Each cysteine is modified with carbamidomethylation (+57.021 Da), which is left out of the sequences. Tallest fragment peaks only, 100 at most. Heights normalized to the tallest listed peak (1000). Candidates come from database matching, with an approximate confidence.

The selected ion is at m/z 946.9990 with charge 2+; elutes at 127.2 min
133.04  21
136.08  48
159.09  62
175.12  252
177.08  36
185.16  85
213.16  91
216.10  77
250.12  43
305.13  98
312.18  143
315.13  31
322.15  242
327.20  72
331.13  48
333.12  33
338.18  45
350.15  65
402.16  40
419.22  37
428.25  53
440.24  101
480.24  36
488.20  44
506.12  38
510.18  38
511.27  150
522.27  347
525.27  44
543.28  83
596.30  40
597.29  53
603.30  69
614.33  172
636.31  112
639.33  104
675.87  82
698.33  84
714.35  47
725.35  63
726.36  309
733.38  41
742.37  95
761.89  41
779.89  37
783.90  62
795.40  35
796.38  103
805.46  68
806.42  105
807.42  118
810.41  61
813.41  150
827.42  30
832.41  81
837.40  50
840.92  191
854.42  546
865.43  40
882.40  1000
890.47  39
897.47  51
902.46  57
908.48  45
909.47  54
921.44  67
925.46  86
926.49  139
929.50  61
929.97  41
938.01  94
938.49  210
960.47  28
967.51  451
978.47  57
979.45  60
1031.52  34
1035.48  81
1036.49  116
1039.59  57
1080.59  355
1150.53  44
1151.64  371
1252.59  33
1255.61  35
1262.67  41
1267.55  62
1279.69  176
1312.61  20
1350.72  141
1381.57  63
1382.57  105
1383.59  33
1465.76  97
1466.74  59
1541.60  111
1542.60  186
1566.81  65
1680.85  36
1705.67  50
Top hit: VLNTDAQALIQSQAQHR - 0.99
Modifications: none; Monoisotopic mass: 1891.9864 Da; Error: -1.6 ppm; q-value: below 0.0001; Precursor neutral mass: 1891.983 Da; Stretches of unproven order: none
Peak annotations:
- y1, 175.12
- a2, 185.16
- b2, 213.16
- NT internal, 216.10
- y2, 312.18
- DAQ internal, 315.13
- b3, 327.20
- NTD internal, 331.13
- NTDA internal, 402.16
- b4, 428.25
- y3, 440.24
- y4, 511.27
- b5-H2O, 525.27
- b5, 543.28
- b6-H2O, 596.30
- b6-NH3, 597.29
- y5, 639.33
- y12 2+, 675.87
- b7-NH3, 725.35
- y6, 726.36
- y13 2+, 733.38
- b7, 742.37
- y14 2+, 783.90
- b8-H2O, 795.40
- b8-NH3, 796.38
- b8, 813.41
- y15-NH3 2+, 832.41
- y7-NH3, 837.40
- y15 2+, 840.92
- y7, 854.42
- y16 2+, 897.47
- b9-H2O, 908.48
- b9-NH3, 909.47
- b9, 926.49
- prec-H2O 2+, 938.01
- prec-NH3 2+, 938.49
- y8, 967.51
- b10, 1039.59
- y9, 1080.59
- y10, 1151.64
- y11-NH3, 1262.67
- y11, 1279.69
- y12, 1350.72
- y13, 1465.76
- y14, 1566.81
- y15, 1680.85

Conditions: The sample: organism: Synechococcus; treatment: cyanophage infection. enzyme=trypsin. MS2 spectra: HCD, acquired on Q Exactive.